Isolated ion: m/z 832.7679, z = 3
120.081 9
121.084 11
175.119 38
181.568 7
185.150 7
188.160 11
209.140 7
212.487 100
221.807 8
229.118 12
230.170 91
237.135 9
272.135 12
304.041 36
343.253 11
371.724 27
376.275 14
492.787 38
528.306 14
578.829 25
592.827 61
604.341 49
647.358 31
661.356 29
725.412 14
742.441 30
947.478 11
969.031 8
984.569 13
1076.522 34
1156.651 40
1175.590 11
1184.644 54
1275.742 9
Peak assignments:
175.119 y1
604.341 y5
947.478 y8
1076.522 y9
1175.590 y10
343.253 b1
742.441 b4
371.724 b4++
984.569 b6
492.787 b6++
528.306 b7++
1184.644 b8
592.827 b8++
661.356 b9++
272.135 y2-NH3
725.412 b4-NH3
1156.651 a8
209.140 internal HV-CO
229.118 internal DL
237.135 internal HV
230.170 cleaved tag
Rank 1: [+229.1629]-LRQDLEAEHVEVEDTTLNR
Match confidence: 99%
Elemental formula: C102[13C]4H175N30[15N]O38
Error: -0.0 ppm
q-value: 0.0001
Order taken from the database: R2-D4, L5-E6, V12-D14, T15-N18

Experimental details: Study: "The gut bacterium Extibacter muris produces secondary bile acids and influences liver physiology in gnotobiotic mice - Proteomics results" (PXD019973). The sample originates from Mus musculus. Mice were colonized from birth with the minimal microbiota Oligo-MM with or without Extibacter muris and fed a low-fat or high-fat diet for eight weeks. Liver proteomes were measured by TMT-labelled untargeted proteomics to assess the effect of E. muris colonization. Recorded for this sample: material: liver. Protein cleavage by trypsin. The peptides were measured on Q Exactive HF.